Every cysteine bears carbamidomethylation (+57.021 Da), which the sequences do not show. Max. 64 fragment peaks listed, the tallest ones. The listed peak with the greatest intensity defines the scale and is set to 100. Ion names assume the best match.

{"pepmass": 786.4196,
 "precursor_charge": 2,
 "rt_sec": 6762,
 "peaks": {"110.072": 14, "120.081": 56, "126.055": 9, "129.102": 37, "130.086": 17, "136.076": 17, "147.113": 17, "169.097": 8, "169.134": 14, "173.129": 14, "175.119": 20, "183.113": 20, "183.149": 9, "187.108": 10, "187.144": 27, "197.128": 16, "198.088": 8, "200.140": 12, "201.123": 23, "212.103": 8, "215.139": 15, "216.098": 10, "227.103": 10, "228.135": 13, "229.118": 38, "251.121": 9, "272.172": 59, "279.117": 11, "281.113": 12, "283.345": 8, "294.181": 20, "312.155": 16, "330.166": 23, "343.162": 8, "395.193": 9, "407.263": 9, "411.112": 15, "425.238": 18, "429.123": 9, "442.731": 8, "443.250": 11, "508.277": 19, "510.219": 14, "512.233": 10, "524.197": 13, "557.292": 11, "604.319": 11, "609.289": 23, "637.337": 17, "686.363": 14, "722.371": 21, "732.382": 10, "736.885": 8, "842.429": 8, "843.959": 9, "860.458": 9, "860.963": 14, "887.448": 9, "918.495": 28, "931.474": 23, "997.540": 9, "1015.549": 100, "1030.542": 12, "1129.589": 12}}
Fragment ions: {"120.081": "immonium F", "129.102": "y1-18", "130.086": "y1-17", "147.113": "y1", "201.123": "a2", "229.118": "b2", "294.181": "y2", "312.155": "int DLT-18", "330.166": "int DLT", "395.193": "int PPAE", "407.263": "y3", "425.238": "b4-18", "443.250": "b4", "508.277": "y9^2+", "510.219": "int PPAED", "512.233": "int PAEDV", "557.292": "b5", "609.289": "int PPAEDV", "918.495": "y8", "997.540": "y9-18", "1015.549": "y9", "1129.589": "y10"}
Match: LDLTNPPAEDVIFK - 90%; LDTLNPPAEDVIFK - 5%
Modifications: none
Precursor mass error: +0.2 ppm
Intensity explained: 48%
Cleavages seen: 7 of 13
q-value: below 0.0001
Protein match: EBNA1 binding protein 2 (ebna1bp2, A0A8P4G2Z9)
Residues: 83-96
Residues whose order the peaks leave open: L1-D2, L3-T4, P7-V11

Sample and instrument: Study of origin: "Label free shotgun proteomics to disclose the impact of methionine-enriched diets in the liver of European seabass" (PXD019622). The biological source of the sample is Dicentrarchus labrax. Sample details: material: liver; time: 85 days of feeding. The enzyme used for digestion was trypsin. MS instrument: Q Exactive.